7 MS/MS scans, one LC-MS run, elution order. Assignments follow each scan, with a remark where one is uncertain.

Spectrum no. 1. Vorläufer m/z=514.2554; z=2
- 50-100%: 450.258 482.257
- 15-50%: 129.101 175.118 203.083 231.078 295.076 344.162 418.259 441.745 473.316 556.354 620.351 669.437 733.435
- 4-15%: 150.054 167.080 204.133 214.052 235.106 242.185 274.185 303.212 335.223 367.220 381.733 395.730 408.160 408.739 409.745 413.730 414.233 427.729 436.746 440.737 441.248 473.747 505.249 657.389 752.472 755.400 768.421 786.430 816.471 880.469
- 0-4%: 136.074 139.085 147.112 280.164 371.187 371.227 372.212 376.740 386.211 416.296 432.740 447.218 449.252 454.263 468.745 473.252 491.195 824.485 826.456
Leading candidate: M(+31.99)MLM(+15.99)GLKR
Confidence: likely, 75%
Runners-up: MM(+31.99)LM(+15.99)GLKR, unlikely, 15%
The site of the modification is ambiguous.
Protein's organism: Flavobacterium johnsoniae
Measured neutral mass: 1026.496 Da
Peak annotations, taking the likeliest candidate: precursor-64^2 (482.257), y6 (733.435), y6-64 (669.437), y5-64 (556.354), y1 (175.118), y4 (473.316), y5 (620.351), b2 (295.076), y2 (303.212), y6^2 (367.220), b3 (408.160), precursor-18^2 (505.249), y6-64^2 (335.223), y7^2 (432.740), y3 (416.296), b4-64 (491.195)

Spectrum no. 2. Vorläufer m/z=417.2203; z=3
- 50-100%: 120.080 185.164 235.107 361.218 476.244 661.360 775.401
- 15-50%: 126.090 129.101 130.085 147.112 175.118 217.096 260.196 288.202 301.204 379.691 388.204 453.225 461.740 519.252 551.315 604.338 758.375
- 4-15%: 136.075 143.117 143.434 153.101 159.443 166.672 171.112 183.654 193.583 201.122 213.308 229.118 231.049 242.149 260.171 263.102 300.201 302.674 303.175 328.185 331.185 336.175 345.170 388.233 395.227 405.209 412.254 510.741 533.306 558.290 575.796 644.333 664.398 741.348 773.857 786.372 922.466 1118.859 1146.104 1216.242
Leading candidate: VLDFNGKDTGR(+28.03)
Confidence: possible, 60%
Runners-up: none found
Measured neutral mass: 1248.639 Da
Peak annotations: internal-DF-28 (235.107), y6 (661.360), y3 (361.218), a2 (185.164), immonium F (120.080), y7 (775.401), y4 (476.244), y7^2 (388.204), y7-17 (758.375), y9^2 (519.252), y8^2 (461.740), y5 (604.338), y7-17^2 (379.691), y8-17^2 (453.225), internal-LD (229.118), y10^2 (575.796), y6^2 (331.185), y8 (922.466), internal-DF (263.102), y9-17^2 (510.741), y6-17 (644.333), internal-LD-28 (201.122), y2 (260.171), y5^2 (302.674), b3 (328.185)

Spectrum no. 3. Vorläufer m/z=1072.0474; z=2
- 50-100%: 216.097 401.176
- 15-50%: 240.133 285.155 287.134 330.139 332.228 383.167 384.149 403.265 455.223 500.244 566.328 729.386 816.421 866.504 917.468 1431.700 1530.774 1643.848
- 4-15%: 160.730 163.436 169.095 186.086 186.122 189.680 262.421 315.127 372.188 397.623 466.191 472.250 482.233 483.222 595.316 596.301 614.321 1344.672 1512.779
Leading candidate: NTNAVIVSNAEITSYYAK(+57.02)K
Confidence: likely, 65%
Runners-up: NTNAVIVSNAEITSYYAKK(+57.02), unlikely, 10%
The site of the modification is ambiguous.
Measured neutral mass: 2142.080 Da
Peak annotations, taking the likeliest candidate: b4 (401.176), b2 (216.097), b5 (500.244), y7 (917.468), y4 (566.328), y12 (1431.700), y6 (816.421), y13 (1530.774), b3 (330.139), y2 (332.228), internal-NAV (285.155), y14 (1643.848), y5 (729.386), b4-17 (384.149), internal-TNA (287.134), b4-18 (383.167), y3 (403.265), y11 (1344.672), b6-17 (596.301), b5-18 (482.233), internal-NAE (315.127), a5 (472.250), b5-17 (483.222), b6-18 (595.316), internal-VSNA (372.188), internal-NA (186.086)

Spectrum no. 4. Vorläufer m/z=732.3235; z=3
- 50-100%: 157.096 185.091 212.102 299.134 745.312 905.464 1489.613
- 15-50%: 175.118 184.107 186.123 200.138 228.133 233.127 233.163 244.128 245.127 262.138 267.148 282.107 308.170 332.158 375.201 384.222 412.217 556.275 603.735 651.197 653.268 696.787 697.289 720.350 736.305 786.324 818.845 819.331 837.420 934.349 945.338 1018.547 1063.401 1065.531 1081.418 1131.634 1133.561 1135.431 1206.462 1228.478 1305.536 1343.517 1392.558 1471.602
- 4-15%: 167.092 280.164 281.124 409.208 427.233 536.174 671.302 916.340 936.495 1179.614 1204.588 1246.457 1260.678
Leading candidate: SPNIFFPSVAD(-18.01)HDDDFFDK
Confidence: possible, 45%
Runners-up: SPNIFFPSVADHD(-18.01)DDFFDK, possible, 45%
The site of the modification is ambiguous.
Protein's organism: Flavobacterium johnsoniae
Measured neutral mass: 2193.949 Da
Peak annotations, taking the likeliest candidate: y13^2 (745.312), y13 (1489.613), b2 (185.091), a2 (157.096), b3 (299.134), internal-PN (212.102), y2 (262.138), internal-NI-28 (200.138), a4 (384.222), y10 (1206.462), y12 (1392.558), y14^2 (818.845), internal-NI (228.133), y12^2 M+1 (697.289), y9 (1135.431), b3-17 (282.107), internal-NIF (375.201), b4 (412.217), y12^2 (696.787), y11 (1305.536), y11^2 (653.268), y4 (556.275), y13-18 (1471.602), y6 (786.324), y10^2 (603.735), internal-FP (245.127), y13-18^2 (736.305), internal-FPS (332.158), y2-18 (244.128), internal-PN-28 (184.107), y5 (671.302), y3 (409.208), b3-18 (281.124)

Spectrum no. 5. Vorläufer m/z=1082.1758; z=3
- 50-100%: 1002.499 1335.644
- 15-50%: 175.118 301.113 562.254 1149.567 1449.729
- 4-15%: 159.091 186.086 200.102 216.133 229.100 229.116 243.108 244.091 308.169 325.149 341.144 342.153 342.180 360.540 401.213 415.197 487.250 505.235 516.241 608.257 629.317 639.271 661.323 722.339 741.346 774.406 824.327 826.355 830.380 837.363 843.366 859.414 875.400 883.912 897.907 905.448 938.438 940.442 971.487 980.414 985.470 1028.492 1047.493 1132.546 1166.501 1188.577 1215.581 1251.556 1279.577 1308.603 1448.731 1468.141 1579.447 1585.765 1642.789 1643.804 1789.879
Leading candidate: SKGQDLWGVTDHEFGHIWFPMIVGSNER isolated at M+2
Confidence: probable, 90%
Runners-up: none found
Monoisotopic mass: 3241.5404 Da
Protein's organism: Flavobacterium johnsoniae
Measured neutral mass: 3243.506 Da (M+2 peak)
Peak annotations: y9 (1002.499), y11 (1335.644), y10 (1149.567), internal-GQD (301.113), y12 M+1 (1449.729), y1 (175.118), y5 (562.254), y12 (1448.731), b2 (216.133), y6 (661.323), b5 (516.241), y8 (905.448), internal-PMI (342.180), internal-PM (229.100), immonium W (159.091), b6 (629.317), b16^2 (897.907), internal-GQ (186.086), y9-17 (985.470), y7 (774.406), y15 (1789.879), internal-DLW (415.197), internal-FGH (342.153), internal-DL (229.116), b4 (401.213), b18^2 (1047.493), y10-17 (1132.546), b9 (971.487), y17^2 (1028.492), internal-QD (244.091), internal-GHI (308.169), y4 (505.235)

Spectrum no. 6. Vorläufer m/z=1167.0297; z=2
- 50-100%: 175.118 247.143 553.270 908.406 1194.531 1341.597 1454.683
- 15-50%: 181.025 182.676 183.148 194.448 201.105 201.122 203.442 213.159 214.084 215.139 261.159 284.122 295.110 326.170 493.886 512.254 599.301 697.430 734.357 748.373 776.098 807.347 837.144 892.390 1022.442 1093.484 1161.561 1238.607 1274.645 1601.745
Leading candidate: MPLDM(+15.99)QFIFTANPE(+14.02)DYTNR
Confidence: possible, 55%
Runners-up: M(+15.99)PLDMQFIFTANPE(+14.02)DYTNR, unlikely, 30%
The site of the modification is ambiguous.
Protein's organism: Flavobacterium johnsoniae
Measured neutral mass: 2332.045 Da
Peak annotations, taking the likeliest candidate: y11 (1341.597), y4 (553.270), y1 (175.118), y7 (908.406), y10 (1194.531), y12 (1454.683), y13 (1601.745), y9 (1093.484), internal-PLD (326.170), internal-FI (261.159), y8 (1022.442), a2 (201.105)

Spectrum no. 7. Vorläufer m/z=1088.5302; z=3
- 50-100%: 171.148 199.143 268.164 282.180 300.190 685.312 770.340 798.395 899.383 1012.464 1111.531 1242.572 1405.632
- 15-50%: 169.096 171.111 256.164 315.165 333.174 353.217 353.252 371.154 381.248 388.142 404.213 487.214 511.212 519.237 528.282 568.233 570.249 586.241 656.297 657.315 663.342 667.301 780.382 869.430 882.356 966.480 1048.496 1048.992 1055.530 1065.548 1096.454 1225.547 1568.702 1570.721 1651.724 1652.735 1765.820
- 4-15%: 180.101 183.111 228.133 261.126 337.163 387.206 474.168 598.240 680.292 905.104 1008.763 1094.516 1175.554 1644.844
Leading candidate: VVTAPTN(+0.98)GSAGVIPAVLM(+15.99)YYMVIENHDAGEK
Confidence: probable, 90%
Runners-up: none found
Monoisotopic mass: 3262.5890 Da
Precursor error: -6.2 ppm
Protein's organism: Flavobacterium johnsoniae
Measured neutral mass: 3262.569 Da
Peak annotations: b3-18 (282.180), b2 (199.143), y10 (1111.531), y9 (1012.464), y11 (1242.572), b3 (300.190), a2 (171.148), y7 (770.340), y8 (899.383), internal-PAV (268.164), y12 (1405.632), internal-AP (169.096), b4-18 (353.217), internal-PAVLM(+15.99) (528.282), y6 (656.297), y5 (519.237), y18^2 M+1 (1048.992), y4 (404.213), y13 (1568.702), y14-64 M+1 (1652.735), internal-VIPA (381.248), y14-64 (1651.724), y3-18 (315.165), internal-AV (171.111), b12 (1055.530), y8-17 (882.356), internal-PTN(+0.98)G (371.154), y3 (333.174), y18^2 (1048.496), y11-17 (1225.547), y10-17 (1094.516), internal-M(+15.99)YY (474.168), internal-LM(+15.99) (261.126), internal-AGV (228.133)

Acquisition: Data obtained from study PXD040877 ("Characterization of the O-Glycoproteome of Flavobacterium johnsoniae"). The sample was obtained from Flavobacterium johnsoniae UW101. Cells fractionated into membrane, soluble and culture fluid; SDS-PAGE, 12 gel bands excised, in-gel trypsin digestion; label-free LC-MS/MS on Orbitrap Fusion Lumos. Experimental condition: strain: UW101; material: soluble fraction; extract: SDS-PAGE gel bands, trypsin digest. Proteolytic enzyme: trypsin. The experiment used Orbitrap Fusion Lumos as its mass spectrometer.